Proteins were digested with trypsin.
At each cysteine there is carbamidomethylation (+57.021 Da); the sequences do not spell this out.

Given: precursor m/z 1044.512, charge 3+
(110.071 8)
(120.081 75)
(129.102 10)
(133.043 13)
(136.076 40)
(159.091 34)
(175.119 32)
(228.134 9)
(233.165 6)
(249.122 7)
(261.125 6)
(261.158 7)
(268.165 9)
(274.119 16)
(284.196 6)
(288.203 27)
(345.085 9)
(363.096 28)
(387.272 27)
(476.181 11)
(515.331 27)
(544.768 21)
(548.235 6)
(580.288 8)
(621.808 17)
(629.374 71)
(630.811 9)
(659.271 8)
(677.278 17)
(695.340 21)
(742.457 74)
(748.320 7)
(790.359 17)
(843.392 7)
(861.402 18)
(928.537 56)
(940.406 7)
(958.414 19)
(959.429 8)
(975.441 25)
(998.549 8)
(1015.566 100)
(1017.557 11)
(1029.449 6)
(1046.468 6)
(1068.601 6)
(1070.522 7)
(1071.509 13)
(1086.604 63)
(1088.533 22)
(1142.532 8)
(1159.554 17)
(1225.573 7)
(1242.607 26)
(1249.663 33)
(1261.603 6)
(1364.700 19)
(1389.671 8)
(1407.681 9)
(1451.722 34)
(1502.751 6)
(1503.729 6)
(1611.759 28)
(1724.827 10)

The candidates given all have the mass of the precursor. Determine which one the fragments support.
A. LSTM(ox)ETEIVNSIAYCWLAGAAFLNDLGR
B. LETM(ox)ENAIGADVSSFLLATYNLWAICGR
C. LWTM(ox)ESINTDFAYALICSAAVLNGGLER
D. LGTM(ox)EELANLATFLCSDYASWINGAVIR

D; LGTM(ox)EELANLATFLCSDYASWINGAVIR.

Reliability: 99%
What each peak is: imm F 120.081; imm C(cam) 133.043; imm Y 136.076; imm W 159.091; y1 175.119; internal-NL 228.134; internal-FL-CO 233.165; internal-TF 249.122; internal-FL 261.158; internal-LC 274.119; internal-AVI 284.196; y2 288.203; internal-CSD-H2O 345.085; internal-CSD 363.096; y3 387.272; internal-LCSD 476.181; y5 515.331; b5 548.235; y6 629.374; b6-H2O 659.271; b6 677.278; y7 742.457; b7 790.359; b8-H2O 843.392; b8 861.402; y8 928.537; b9-NH3 958.414; b9 975.441; y9-NH3 998.549; y9 1015.566; y10-H2O 1068.601; b10-H2O 1070.522; b10-NH3 1071.509; y10 1086.604; b10 1088.533; b11-NH3 1142.532; b11 1159.554; b12-H2O 1242.607; y11 1249.663; y12 1364.700; b13-H2O 1389.671; b13 1407.681; y13 1451.722; b14-H2O 1502.751; b14-NH3 1503.729; y14 1611.759; y15 1724.827